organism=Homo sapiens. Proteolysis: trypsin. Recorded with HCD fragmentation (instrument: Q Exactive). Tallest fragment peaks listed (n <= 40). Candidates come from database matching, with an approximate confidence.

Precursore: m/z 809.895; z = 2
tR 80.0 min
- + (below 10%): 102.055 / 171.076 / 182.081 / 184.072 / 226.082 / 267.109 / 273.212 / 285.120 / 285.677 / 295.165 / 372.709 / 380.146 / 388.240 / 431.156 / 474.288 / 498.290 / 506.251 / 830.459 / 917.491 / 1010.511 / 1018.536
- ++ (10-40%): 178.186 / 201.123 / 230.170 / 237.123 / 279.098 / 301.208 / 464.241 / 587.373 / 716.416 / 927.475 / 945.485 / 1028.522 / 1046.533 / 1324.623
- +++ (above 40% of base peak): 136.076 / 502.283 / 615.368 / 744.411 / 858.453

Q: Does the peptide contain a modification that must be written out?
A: Yes. Modification list: a TMT 6/10/11-plex tag on the N-terminus.

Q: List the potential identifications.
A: [TMT6plex]-ASNLENSTYDLY [99%]

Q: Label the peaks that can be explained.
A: b(5) at 744.411, b(4) at 615.368, b(3) at 502.283, imm Y at 136.076, b(6) at 858.453, a(4) at 587.373, b(8)-H2O at 1028.522, b(10) at 1324.623, b(7) at 945.485, int YD at 279.098, b(7)-H2O at 927.475, a(5) at 716.416, whole tag at 230.170, b(1) at 301.208, b(8) at 1046.533, b(2) at 388.240, int TYD at 380.146, y(1) at 182.081, imm E at 102.055, a(7) at 917.491, a(3) at 474.288, y(2) at 295.165, a(8) at 1018.536, a(6) at 830.459, a(1) at 273.212

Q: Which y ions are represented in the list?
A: y1 and y2.

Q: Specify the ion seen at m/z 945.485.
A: m/z 945.485: b(7), the first 7 residues (ASNLENS), charge 1+.

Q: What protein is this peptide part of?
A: Coatomer subunit alpha (COPA, P53621), residues 383 to 394.